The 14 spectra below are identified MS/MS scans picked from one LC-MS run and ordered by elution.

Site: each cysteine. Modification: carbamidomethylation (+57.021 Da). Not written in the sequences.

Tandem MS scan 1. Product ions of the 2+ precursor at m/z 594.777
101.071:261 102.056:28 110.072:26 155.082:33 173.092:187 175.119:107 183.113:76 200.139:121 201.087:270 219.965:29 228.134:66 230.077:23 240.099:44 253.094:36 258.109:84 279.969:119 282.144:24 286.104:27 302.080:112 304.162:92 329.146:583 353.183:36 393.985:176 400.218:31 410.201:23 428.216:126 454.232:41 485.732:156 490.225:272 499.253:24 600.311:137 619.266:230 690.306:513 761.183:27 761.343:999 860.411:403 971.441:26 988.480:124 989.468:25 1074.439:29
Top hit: AEQVAAEGEER, 99%
Theoretical neutral mass: 1187.5418 Da
Ion assignments: immonium Q = 101.071 | immonium E = 102.056 | a2 = 173.092 | y1 = 175.119 | int(QV-CO) = 200.139 | b2 = 201.087 | int(QV) = 228.134 | int(EQ-H2O) = 240.099 | int(EQ) = 258.109 | y2 = 304.162 | b3 = 329.146 | a4 = 400.218 | b4-H2O = 410.201 | b4 = 428.216 | y9-H2O++ = 485.732 | y4 = 490.225 | b5 = 499.253 | y5 = 619.266 | y6 = 690.306 | y7 = 761.343 | y8 = 860.411 | y9-NH3 = 971.441

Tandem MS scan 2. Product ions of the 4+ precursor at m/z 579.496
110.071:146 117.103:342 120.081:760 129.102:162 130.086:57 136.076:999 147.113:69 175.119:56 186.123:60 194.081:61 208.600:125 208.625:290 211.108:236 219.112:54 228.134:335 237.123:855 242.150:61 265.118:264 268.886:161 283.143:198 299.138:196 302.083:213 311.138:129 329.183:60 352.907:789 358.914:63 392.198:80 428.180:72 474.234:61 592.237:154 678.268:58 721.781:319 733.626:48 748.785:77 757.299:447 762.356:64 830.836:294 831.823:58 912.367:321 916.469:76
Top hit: VQTYYFASGDHNECNHNMK, 99%
Theoretical neutral mass: 2313.9532 Da
Ion assignments: immonium H = 110.071 | immonium F = 120.081 | y1-H2O = 129.102 | y1-NH3 = 130.086 | immonium Y = 136.076 | y1 = 147.113 | b2-NH3 = 211.108 | int(FA) = 219.112 | b2 = 228.134 | int(TY-CO) = 237.123 | int(TY) = 265.118 | int(YF-CO) = 283.143 | int(YF) = 311.138 | b3 = 329.183 | y3 = 392.198 | int(TYY) = 428.180 | b4-H2O = 474.234 | y9++ = 592.237 | y11++ = 678.268 | y12++ = 721.781 | y13-NH3++ = 748.785 | y13++ = 757.299 | y14++ = 830.836 | y15++ = 912.367

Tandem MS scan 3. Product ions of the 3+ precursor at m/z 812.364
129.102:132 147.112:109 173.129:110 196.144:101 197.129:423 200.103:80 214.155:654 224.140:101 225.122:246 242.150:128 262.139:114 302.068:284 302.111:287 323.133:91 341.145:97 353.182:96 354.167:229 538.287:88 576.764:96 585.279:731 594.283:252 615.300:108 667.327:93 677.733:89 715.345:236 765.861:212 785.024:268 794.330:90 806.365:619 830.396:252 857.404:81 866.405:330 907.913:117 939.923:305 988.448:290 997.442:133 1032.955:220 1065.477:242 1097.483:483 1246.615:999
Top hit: QIEADM(ox)SNTAEWEQRPTQER, 90%
Theoretical neutral mass: 2434.0819 Da
Ion assignments: a2 = 214.155 | b2-H2O = 224.140 | b2-NH3 = 225.122 | b2 = 242.150 | b3-H2O = 353.182 | b3-NH3 = 354.167 | y9++ = 615.300 | y11++ = 715.345 | y12++ = 765.861 | precursor-H2O+++ = 806.365 | y14-H2O++ = 857.404 | y14++ = 866.405 | y15++ = 939.923 | y16++ = 997.442 | y17++ = 1032.955 | y18-CH4SO++ = 1065.477 | y18++ = 1097.483

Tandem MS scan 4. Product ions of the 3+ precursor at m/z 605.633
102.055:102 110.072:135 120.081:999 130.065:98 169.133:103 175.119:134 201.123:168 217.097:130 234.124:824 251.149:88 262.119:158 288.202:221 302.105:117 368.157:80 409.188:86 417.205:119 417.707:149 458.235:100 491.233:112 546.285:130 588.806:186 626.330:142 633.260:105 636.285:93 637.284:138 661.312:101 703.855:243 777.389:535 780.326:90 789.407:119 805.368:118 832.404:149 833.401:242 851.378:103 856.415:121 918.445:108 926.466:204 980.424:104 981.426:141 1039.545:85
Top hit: NFFTEHIHKDEEIR, 99%
Theoretical neutral mass: 1813.8747 Da
Ion assignments: immonium E = 102.055 | immonium H = 110.072 | immonium F = 120.081 | y1 = 175.119 | a2 = 234.124 | int(HI) = 251.149 | b2 = 262.119 | y2 = 288.202 | int(TEH) = 368.157 | b3 = 409.188 | y4 = 546.285 | y9++ = 588.806 | y5 = 661.312 | y11++ = 703.855 | y12++ = 777.389 | y6 = 789.407 | y7 = 926.466 | y8 = 1039.545

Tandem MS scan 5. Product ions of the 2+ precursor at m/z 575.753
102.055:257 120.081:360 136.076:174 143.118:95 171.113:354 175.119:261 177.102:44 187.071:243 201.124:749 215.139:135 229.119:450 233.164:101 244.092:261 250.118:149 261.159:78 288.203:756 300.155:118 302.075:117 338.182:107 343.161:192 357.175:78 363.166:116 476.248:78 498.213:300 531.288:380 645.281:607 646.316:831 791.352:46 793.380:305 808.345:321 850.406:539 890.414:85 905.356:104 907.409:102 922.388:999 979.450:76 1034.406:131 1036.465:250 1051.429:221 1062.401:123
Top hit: VENYFCYR, 99%
Theoretical neutral mass: 1149.4913 Da; Protein's organism: Arabidopsis thaliana
Ion assignments: immonium E = 102.055 | immonium F = 120.081 | immonium Y = 136.076 | y1 = 175.119 | a2 = 201.124 | b2 = 229.119 | int(EN) = 244.092 | y2 = 338.182 | b3 = 343.161 | y3 = 498.213 | y4 = 645.281 | y5 = 808.345 | y6-NH3 = 905.356 | y6 = 922.388 | y7-NH3 = 1034.406 | y7 = 1051.429

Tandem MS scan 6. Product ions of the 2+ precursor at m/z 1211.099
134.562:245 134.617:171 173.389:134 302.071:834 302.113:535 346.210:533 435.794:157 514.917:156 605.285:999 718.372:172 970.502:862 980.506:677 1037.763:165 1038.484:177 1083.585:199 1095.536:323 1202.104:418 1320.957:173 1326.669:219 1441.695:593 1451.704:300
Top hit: KREEALQDLGADDYVIGSDQAK, 90%
Theoretical neutral mass: 2420.1819 Da; Protein's organism: Arabidopsis thaliana
Ion assignments: y3 = 346.210 | y6 = 605.285 | y7 = 718.372 | b8 = 970.502 | y9 = 980.506 | b9 = 1083.585 | y10 = 1095.536 | precursor-H2O++ = 1202.104 | b12 = 1326.669 | b13 = 1441.695 | y14 = 1451.704

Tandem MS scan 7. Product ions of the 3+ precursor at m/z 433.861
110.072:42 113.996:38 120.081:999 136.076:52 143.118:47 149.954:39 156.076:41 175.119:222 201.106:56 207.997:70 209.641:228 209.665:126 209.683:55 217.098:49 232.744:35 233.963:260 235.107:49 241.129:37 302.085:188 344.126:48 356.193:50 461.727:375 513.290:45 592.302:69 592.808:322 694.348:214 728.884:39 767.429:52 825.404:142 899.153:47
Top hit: FDDPMDEFKR, 90%
Theoretical neutral mass: 1298.5601 Da
Ion assignments: immonium F = 120.081 | y1 = 175.119 | a2 = 235.107 | int(DPM) = 344.126 | y7++ = 461.727 | y5 = 694.348 | y6 = 825.404

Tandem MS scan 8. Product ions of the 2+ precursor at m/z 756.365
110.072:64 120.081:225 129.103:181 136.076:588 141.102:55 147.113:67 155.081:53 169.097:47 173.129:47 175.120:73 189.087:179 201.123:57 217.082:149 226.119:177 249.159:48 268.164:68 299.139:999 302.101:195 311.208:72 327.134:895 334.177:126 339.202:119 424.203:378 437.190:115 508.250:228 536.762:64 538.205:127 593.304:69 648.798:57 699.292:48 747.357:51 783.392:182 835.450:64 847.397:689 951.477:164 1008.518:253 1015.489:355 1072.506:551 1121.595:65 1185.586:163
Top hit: YYLGPAPLEDM(ox)AR, 90%
Theoretical neutral mass: 1510.7126 Da
Ion assignments: immonium Y = 136.076 | int(PA-CO) = 141.102 | int(GP) = 155.081 | int(PA) = 169.097 | y1 = 175.120 | int(GPA) = 226.119 | int(LGP) = 268.164 | a2 = 299.139 | b2 = 327.134 | int(YLG) = 334.177 | int(LGPA) = 339.202 | y7++ = 424.203 | y9++ = 508.250 | y10++ = 536.762 | y11++ = 593.304 | precursor-H2O++ = 747.357 | y7 = 847.397 | y10-CH4SO = 1008.518 | y9 = 1015.489 | y10 = 1072.506 | y11-CH4SO = 1121.595 | y11 = 1185.586

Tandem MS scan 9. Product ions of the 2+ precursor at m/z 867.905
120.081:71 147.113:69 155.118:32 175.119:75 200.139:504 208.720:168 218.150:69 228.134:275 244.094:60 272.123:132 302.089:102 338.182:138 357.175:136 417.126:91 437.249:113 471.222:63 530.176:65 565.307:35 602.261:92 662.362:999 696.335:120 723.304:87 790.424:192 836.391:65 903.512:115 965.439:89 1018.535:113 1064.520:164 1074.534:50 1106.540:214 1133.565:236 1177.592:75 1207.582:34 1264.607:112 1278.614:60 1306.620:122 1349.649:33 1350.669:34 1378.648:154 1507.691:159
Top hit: NIENMDDLQPGAVYR, 90%
Theoretical neutral mass: 1733.8043 Da
Ion assignments: y1 = 175.119 | a2 = 200.139 | b2 = 228.134 | int(EN) = 244.094 | y2 = 338.182 | b3 = 357.175 | y3 = 437.249 | b4 = 471.222 | y5 = 565.307 | b5 = 602.261 | y6 = 662.362 | y7 = 790.424 | y8 = 903.512 | y9 = 1018.535 | y10 = 1133.565 | y11 = 1264.607 | y12 = 1378.648 | y13 = 1507.691

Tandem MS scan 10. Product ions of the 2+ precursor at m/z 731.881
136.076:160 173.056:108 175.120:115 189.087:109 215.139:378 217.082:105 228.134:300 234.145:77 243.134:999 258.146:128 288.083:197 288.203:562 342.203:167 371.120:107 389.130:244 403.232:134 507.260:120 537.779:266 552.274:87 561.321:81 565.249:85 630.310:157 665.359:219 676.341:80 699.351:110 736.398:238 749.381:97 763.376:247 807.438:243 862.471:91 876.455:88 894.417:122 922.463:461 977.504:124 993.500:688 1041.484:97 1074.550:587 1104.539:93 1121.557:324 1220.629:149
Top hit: LEVQADAAYVDLR, 99%
Theoretical neutral mass: 1461.7464 Da
Ion assignments: immonium Y = 136.076 | y1 = 175.120 | a2 = 215.139 | int(VQ) = 228.134 | b2 = 243.134 | y2 = 288.203 | b3 = 342.203 | y3 = 403.232 | y10-H2O++ = 552.274 | y5 = 665.359 | y6 = 736.398 | y7 = 807.438 | y8 = 922.463 | y9 = 993.500 | y10-NH3 = 1104.539 | y10 = 1121.557 | y11 = 1220.629
Further peaks fit a co-eluting peptide: HYLEGVGGDNSSTISDLCLR [z=3] - y4 = 561.321 | y5 = 676.341 | b6 = 699.351 | y6 = 763.376 | y8 = 977.504

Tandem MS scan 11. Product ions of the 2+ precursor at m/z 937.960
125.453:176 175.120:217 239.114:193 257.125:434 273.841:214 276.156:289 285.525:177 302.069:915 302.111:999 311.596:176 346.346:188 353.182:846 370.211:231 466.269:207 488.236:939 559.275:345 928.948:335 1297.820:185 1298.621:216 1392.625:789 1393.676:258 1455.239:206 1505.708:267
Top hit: QQLLSDNIQFEAPDEK, 90%
Theoretical neutral mass: 1873.9058 Da
Ion assignments: b2-H2O = 239.114 | b2 = 257.125 | y2 = 276.156 | b3-NH3 = 353.182 | b3 = 370.211 | b4-NH3 = 466.269 | y4 = 488.236 | y5 = 559.275 | precursor-H2O++ = 928.948 | b11-H2O = 1298.621 | y12 = 1392.625 | y13 = 1505.708

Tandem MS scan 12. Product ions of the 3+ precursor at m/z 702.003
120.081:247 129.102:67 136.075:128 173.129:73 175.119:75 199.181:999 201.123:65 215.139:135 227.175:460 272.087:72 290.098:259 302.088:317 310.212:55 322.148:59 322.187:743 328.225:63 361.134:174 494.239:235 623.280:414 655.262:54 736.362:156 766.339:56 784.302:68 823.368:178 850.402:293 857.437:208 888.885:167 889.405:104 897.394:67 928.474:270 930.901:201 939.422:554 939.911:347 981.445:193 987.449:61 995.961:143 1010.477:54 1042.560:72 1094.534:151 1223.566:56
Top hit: ILTMNGNHEIMNIEGDFR, 99%
Theoretical neutral mass: 2102.9877 Da
Ion assignments: immonium F = 120.081 | y1 = 175.119 | a2 = 199.181 | int(LT) = 215.139 | b2 = 227.175 | b3-H2O = 310.212 | y2 = 322.187 | b3 = 328.225 | y4 = 494.239 | y5 = 623.280 | y6 = 736.362 | y13++ = 766.339 | y14++ = 823.368 | y7 = 850.402 | y15++ = 888.885 | y16-NH3++ = 930.901 | y16++ = 939.422 | y8 = 981.445 | y17-NH3++ = 987.449 | y17++ = 995.961 | b9 = 1010.477 | y9 = 1094.534 | y10 = 1223.566

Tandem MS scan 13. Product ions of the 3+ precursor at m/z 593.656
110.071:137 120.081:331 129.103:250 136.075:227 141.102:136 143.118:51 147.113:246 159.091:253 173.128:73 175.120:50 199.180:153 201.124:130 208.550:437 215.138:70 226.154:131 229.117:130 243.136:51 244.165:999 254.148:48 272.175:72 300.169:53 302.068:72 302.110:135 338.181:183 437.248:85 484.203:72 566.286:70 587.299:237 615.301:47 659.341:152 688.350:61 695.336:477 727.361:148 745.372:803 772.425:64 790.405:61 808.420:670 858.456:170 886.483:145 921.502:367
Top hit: TVHVEEILIGTIDDPK, 99%
Theoretical neutral mass: 1777.9462 Da
Ion assignments: immonium H = 110.071 | y1-H2O = 129.103 | y1 = 147.113 | a2 = 173.128 | b2 = 201.124 | int(TI) = 215.138 | y2-H2O = 226.154 | int(VE) = 229.117 | y2 = 244.165 | b3 = 338.181 | b4 = 437.248 | y5 = 587.299 | y6 = 688.350 | b6 = 695.336 | y7-H2O = 727.361 | y7 = 745.372 | b7-H2O = 790.405 | b7 = 808.420 | y8 = 858.456 | b8 = 921.502

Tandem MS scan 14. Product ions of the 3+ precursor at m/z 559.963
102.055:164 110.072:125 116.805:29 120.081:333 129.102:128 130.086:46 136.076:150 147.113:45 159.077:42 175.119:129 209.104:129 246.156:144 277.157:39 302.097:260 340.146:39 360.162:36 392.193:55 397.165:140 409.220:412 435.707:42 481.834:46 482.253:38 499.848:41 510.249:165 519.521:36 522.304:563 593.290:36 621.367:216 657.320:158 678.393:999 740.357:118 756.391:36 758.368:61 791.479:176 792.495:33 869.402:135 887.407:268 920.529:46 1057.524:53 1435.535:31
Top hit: AHMGIFTELGVLYAR, 99%
Theoretical neutral mass: 1676.8708 Da
Ion assignments: immonium E = 102.055 | immonium H = 110.072 | immonium F = 120.081 | immonium Y = 136.076 | y1 = 175.119 | b2 = 209.104 | y2 = 246.156 | int(LY) = 277.157 | b3 = 340.146 | y3-NH3 = 392.193 | b4 = 397.165 | y3 = 409.220 | a5 = 482.253 | b5 = 510.249 | y4 = 522.304 | y5 = 621.367 | b6 = 657.320 | y6 = 678.393 | b7-H2O = 740.357 | b7 = 758.368 | y7 = 791.479 | b8-H2O = 869.402 | b8 = 887.407 | y8 = 920.529 | b10 = 1057.524

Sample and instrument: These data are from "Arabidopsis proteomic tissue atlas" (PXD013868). Sample: Arabidopsis thaliana. Sample conditions: strain: Columbia-0; genotype: wild type. Digestion of the proteins employed trypsin. Mass spectrometer Q Exactive HF, fragmentation HCD.